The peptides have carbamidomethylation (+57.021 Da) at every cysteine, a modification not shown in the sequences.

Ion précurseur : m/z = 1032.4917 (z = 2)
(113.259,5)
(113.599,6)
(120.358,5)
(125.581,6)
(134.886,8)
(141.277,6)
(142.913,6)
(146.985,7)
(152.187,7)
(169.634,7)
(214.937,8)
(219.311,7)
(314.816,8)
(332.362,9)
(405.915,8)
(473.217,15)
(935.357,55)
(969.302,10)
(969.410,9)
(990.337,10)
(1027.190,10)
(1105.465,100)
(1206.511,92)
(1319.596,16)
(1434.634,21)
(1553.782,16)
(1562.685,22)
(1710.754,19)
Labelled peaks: 473.22 = y3 | 935.36 = y7 | 1105.47 = y9 | 1206.51 = y10 | 1319.60 = y11 | 1434.63 = y12 | 1562.69 = y13
Suggested sequence: LLQFQDLTGIESMDQCR[+10.0083]
Conf.: 90%
PTMs: a heavy SILAC label on R17
Mass error: -0.1 ppm
Share of listed intensity explained: 65%
Bond coverage: 7 of 16
Organism: Homo sapiens
Precursor neutral mass: 2062.969 Da

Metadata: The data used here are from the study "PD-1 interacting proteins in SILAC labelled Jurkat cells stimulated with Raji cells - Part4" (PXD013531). Organism: Homo sapiens. The sample: strain: Jurkat T cells with heavy-labelled Raji B cells; material: PD-1-OST affinity-purified complexes from cell lysate; extract: Strep-Tactin affinity purification. The peptides result from digestion with trypsin. Which instrument? Orbitrap Fusion Lumos. Fragment peaks have been charge-reduced to 1+ wherever their charge could be determined.